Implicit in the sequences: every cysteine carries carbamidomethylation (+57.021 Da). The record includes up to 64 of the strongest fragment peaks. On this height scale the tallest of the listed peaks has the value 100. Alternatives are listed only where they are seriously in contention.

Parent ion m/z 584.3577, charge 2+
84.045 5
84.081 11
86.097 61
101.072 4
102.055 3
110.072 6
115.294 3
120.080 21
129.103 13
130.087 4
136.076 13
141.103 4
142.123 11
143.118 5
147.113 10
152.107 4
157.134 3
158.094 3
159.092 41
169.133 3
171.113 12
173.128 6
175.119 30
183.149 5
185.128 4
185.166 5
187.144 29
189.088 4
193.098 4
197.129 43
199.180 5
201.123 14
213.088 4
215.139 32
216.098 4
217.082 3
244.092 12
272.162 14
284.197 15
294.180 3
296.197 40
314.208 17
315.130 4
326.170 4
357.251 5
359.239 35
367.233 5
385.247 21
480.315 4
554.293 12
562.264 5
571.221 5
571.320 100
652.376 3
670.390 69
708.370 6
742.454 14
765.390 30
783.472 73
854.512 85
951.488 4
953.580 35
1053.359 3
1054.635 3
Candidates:
- LTVAIVPDIAR	near certain, 99%
Molecular formula: C53H94N14O15; Calculated mass: 1166.7023 Da; Precursor mass error: -1.3 ppm; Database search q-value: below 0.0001; Neutral mass: 1166.701 Da; Order taken from the database: P7-D8, I9-A10
What each peak is:
175.119  y1
359.239  y3
571.320  y5
670.390  y6
783.472  y7
854.512  y8
953.580  y9
1054.635  y10
215.139  b2
314.208  b3
385.247  b4
158.094  y1-NH3
554.293  y5-NH3
652.376  y6-H2O
197.129  b2-H2O
296.197  b3-H2O
367.233  b4-H2O
480.315  b5-H2O
187.144  a2
357.251  a4
143.118  VA-CO internal
157.134  AI-CO internal
171.113  VA internal
173.128  TV-CO internal
185.128  AI internal
201.123  TV internal
213.088  PD internal
272.162  TVA internal
284.197  VAI internal
326.170  PDI internal
86.097  L/I immonium

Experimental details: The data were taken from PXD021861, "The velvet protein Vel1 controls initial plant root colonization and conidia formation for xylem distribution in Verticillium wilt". Sample origin: Verticillium dahliae JR2. Peptides were produced with trypsin as the protease. The data come from Q Exactive HF. Processing: isotope clusters collapsed and converted to charge 1; other peaks left as measured.